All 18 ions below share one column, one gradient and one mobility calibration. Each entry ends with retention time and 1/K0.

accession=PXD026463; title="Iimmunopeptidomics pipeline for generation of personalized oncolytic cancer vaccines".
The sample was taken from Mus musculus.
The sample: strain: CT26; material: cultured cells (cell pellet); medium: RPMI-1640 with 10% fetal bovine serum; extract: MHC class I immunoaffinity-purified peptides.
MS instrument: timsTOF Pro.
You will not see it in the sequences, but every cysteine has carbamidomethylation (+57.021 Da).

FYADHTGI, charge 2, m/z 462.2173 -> 1/K0 0.833, RT 20.6 min
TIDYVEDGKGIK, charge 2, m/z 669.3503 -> 1/K0 1.017, RT 13.3 min
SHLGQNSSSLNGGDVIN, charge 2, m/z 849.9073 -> 1/K0 1.101, RT 14.9 min
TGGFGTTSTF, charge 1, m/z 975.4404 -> 1/K0 1.175, RT 19.7 min
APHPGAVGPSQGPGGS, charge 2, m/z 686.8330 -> 1/K0 0.993, RT 10.5 min
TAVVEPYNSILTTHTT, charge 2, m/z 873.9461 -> 1/K0 1.137, RT 21.4 min
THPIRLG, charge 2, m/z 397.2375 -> 1/K0 0.788, RT 6.0 min
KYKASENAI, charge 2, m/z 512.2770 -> 1/K0 0.883, RT 3.2 min
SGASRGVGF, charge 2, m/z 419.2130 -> 1/K0 0.781, RT 10.9 min
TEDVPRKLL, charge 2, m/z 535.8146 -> 1/K0 0.900, RT 14.0 min
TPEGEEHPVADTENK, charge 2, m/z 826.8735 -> 1/K0 1.085, RT 9.3 min
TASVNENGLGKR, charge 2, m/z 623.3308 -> 1/K0 0.962, RT 9.0 min
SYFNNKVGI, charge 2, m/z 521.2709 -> 1/K0 0.855, RT 17.6 min
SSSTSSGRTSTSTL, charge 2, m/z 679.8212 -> 1/K0 0.972, RT 8.6 min
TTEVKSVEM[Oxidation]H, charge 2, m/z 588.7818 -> 1/K0 0.937, RT 3.4 min
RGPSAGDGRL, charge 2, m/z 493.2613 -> 1/K0 0.854, RT 3.3 min
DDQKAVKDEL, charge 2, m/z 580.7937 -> 1/K0 0.919, RT 11.2 min
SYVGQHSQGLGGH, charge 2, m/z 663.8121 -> 1/K0 0.998, RT 9.8 min